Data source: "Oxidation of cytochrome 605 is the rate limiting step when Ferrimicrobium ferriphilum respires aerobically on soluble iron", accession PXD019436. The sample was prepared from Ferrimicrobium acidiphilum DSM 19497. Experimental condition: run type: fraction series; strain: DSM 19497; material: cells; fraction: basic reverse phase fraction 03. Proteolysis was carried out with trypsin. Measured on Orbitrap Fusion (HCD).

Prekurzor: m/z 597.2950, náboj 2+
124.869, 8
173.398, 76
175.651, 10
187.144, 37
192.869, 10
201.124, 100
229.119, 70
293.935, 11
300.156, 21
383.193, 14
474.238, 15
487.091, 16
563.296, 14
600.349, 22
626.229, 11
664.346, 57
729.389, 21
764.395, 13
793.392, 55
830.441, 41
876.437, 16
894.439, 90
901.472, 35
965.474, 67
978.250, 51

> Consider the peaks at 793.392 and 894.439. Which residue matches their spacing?
The difference is 101.047, which corresponds to threonine (T), residue mass 101.048.

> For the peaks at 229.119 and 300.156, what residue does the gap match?
The interval measures 71.037 and matches alanine (A), residue mass 71.037.

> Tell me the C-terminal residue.
The residue is arginine (R).

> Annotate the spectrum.
m/z 563.296: y4
m/z 664.346: y5 +T
m/z 793.392: y6 +E
m/z 894.439: y7 +T
m/z 965.474: y8 +A
m/z 229.119: b2 +DL
m/z 300.156: b3 +A
m/z 600.349: y5-CH4SO
m/z 729.389: y6-CH4SO
m/z 830.441: y7-CH4SO
m/z 901.472: y8-CH4SO
m/z 474.238: y8-H2O²⁺
m/z 383.193: b4-H2O
m/z 201.124: a2

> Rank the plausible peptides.
DLATETQM(ox)LR, very strong

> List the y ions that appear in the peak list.
y4, y5, y6, y7 and y8.

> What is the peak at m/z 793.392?
Identity of m/z 793.392: y6 - the last 6 residues (ETQMLR), charge 1+.

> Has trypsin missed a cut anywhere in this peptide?
Zero.